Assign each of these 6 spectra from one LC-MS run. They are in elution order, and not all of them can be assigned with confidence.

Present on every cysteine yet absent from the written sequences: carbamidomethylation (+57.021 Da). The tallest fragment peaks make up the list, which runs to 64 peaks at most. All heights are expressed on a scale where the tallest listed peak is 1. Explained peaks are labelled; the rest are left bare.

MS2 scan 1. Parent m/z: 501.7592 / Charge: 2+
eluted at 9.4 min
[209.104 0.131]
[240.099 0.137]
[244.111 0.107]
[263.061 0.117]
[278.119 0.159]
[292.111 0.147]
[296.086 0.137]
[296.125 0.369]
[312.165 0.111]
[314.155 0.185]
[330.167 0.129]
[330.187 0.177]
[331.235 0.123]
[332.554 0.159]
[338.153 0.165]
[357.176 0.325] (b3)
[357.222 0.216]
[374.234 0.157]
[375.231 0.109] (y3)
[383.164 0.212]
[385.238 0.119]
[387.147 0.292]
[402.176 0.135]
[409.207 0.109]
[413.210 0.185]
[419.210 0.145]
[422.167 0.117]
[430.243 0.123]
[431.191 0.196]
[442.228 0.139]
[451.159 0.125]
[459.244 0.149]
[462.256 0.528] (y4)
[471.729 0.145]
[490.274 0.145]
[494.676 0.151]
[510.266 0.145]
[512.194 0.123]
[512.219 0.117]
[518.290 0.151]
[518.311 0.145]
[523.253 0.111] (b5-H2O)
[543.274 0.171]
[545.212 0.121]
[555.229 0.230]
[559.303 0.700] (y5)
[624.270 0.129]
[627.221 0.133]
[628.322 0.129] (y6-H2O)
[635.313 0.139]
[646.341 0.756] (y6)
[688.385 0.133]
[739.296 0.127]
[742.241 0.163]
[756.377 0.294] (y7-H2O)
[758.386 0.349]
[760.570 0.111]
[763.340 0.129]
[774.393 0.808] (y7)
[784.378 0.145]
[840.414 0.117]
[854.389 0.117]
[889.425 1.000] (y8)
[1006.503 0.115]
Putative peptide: LDQSPSEVK
Confidence in the match: 0.99
Order taken from the database: E7-K9

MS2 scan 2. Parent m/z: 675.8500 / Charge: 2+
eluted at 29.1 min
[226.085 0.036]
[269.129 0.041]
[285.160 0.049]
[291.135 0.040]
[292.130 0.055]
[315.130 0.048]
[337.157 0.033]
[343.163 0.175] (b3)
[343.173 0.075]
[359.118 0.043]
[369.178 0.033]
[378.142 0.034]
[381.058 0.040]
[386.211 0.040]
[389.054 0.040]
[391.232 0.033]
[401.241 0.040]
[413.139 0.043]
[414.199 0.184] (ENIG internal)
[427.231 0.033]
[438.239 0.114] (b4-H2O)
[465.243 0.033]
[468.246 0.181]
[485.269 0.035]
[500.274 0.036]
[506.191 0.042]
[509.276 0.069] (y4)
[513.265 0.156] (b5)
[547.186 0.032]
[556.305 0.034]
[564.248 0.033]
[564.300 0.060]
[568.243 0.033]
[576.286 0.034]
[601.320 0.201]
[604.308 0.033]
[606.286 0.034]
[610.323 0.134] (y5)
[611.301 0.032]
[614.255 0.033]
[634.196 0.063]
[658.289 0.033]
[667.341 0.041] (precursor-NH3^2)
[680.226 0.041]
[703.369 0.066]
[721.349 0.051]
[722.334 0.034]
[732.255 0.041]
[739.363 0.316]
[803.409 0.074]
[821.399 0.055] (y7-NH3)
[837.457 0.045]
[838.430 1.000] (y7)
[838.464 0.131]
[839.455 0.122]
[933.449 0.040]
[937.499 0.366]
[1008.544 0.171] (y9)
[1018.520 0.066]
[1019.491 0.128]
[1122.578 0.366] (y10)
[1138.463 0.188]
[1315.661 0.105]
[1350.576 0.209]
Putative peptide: VENIGDLTQFSK
Confidence in the match: 0.90
Order taken from the database: V1-E2, I4-G5, D6-L7, Q9-K12

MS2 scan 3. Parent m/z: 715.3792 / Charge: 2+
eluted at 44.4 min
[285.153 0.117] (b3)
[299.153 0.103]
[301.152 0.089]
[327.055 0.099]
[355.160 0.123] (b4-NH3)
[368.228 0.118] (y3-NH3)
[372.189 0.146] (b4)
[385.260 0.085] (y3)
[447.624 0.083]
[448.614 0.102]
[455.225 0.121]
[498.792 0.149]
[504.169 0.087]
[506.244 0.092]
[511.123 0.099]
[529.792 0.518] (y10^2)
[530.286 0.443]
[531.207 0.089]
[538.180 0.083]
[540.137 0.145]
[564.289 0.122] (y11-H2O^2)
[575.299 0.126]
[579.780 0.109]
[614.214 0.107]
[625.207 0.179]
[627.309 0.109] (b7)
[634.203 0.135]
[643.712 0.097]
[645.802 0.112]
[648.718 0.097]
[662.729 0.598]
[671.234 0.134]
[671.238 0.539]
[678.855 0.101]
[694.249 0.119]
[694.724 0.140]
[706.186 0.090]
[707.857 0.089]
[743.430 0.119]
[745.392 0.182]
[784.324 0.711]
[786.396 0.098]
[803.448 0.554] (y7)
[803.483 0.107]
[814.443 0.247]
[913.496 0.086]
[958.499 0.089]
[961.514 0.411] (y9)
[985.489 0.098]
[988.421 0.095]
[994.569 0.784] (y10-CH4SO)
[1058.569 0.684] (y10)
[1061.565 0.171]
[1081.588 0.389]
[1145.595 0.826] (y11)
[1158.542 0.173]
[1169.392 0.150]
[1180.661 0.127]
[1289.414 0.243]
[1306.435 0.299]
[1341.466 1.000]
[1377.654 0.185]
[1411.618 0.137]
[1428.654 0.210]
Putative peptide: GQVSPSASAM(+15.99)LPLR
Confidence in the match: 0.90
Order taken from the database: G1-V3, S6-A7, S8-L11, P12-R14

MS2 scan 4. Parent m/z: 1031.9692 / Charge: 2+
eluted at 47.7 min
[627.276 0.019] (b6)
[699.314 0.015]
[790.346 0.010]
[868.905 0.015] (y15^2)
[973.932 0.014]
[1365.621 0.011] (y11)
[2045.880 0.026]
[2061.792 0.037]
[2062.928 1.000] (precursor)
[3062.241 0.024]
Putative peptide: NPDGDKAPWCYTTEPGVR
Confidence in the match: 0.60

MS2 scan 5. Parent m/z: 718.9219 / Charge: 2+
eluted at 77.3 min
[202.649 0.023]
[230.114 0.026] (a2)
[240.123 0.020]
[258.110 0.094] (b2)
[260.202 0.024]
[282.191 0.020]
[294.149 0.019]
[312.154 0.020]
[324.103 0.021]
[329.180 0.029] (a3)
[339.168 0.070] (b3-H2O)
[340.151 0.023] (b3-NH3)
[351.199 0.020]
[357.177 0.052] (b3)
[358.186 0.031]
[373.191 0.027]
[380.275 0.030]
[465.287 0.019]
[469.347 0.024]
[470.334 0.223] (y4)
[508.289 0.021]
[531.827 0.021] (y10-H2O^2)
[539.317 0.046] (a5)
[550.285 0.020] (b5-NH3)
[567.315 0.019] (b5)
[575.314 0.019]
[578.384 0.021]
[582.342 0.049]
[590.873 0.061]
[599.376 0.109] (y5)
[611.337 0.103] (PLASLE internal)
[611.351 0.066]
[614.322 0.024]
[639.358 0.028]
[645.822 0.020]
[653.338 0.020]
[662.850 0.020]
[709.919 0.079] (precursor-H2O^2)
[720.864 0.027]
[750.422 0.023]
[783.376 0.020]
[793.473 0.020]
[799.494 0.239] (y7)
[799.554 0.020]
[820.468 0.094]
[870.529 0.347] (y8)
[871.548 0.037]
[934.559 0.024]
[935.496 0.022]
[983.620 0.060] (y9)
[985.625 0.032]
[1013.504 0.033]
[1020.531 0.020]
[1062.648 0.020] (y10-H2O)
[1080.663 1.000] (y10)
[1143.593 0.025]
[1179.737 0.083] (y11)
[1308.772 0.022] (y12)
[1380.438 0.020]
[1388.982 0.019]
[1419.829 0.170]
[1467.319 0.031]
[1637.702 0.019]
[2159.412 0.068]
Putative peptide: QEVPLASLEPIIK
Confidence in the match: 0.99
Order taken from the database: S7-L8, P10-K13

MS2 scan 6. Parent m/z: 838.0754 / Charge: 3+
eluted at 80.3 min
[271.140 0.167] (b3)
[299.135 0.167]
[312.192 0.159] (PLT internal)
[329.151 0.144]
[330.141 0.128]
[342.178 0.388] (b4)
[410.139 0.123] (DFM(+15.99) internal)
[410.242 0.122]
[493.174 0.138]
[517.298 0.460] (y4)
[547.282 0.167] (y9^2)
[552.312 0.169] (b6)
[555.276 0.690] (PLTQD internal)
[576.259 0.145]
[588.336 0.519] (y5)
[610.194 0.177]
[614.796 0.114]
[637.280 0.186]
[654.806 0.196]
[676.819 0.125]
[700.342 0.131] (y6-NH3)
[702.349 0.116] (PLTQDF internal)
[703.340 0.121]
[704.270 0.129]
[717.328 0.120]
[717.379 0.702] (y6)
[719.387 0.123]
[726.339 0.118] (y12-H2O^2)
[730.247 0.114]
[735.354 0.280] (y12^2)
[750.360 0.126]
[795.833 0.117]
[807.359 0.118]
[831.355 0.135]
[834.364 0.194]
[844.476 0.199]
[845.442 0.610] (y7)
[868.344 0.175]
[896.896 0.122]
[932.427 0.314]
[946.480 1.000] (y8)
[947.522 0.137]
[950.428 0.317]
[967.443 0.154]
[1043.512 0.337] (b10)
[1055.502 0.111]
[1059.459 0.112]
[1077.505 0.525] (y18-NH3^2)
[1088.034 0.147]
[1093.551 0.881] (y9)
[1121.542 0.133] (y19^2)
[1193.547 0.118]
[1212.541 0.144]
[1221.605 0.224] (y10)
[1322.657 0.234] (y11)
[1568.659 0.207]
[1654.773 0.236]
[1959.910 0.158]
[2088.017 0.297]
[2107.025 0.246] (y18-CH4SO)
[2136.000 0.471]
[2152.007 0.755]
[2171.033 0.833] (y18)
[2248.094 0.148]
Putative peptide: AQAAPLTQDFM(+15.99)TQFTQEAEQLK
Confidence in the match: 0.99
Order taken from the database: A1-A3, P5-L6, T7-F10, E19-K22

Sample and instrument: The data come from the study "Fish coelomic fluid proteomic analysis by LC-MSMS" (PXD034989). Proteins were subjected to digestion with trypsin. Tandem mass spectra were obtained on timsTOF Pro.